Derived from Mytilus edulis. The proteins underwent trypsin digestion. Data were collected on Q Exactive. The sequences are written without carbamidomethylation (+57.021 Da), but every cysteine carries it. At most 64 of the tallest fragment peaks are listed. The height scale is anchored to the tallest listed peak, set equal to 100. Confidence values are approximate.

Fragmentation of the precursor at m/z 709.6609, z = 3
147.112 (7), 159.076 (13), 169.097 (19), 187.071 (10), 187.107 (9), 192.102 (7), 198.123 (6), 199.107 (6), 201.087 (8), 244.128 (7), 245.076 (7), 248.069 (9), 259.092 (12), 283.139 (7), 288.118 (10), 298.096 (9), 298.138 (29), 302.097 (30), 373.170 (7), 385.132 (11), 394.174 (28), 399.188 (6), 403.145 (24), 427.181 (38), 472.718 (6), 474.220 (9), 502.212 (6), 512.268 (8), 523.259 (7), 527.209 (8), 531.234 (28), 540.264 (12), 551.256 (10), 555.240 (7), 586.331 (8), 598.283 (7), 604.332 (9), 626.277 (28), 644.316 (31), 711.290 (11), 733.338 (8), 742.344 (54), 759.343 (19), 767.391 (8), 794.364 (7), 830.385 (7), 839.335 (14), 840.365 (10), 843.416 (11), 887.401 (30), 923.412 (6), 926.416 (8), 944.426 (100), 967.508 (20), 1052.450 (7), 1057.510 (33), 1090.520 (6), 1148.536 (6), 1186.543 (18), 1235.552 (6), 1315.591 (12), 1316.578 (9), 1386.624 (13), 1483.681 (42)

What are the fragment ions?
147.112 y1, 394.174 y3, 531.234 y4, 644.316 y5, 759.343 y6, 830.385 y7, 887.401 y8, 944.426 y9, 472.718 y9^2, 1057.510 y10, 1186.543 y11, 1315.591 y12, 1386.624 y13, 742.344 y14^2, 244.128 b3, 926.416 y9-H2O, 733.338 y14-H2O^2, 283.139 b4-H2O, 527.209 b6-H2O, 626.277 b7-H2O, 794.364 b9-H2O, 923.412 b10-H2O, 1052.450 b11-H2O, 159.076 internal TG, 169.097 internal PA, 187.071 internal GE, 201.087 internal AE, 245.076 internal ED, 248.069 internal CS, 259.092 internal EE, 288.118 internal TGE, 298.096 internal HC, 298.138 internal PAE, 302.097 internal GED, 403.145 internal TGED, 427.181 internal PAEE, 540.264 internal PAEEL

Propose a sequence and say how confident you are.
AATGEDVPAEELGGADLHCSK
How sure: 99%
Next best: none found

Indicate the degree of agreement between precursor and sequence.
The calculated m/z equals 709.6601; accordingly, the error equals +1.1 ppm.

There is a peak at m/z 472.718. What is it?
m/z 472.718: y9^2, the last 9 residues (GGADLHCSK), charge 2+.

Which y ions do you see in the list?
y1, y3, y4, y5, y6, y7, y8, y9, y10, y11, y12, y13 and y14.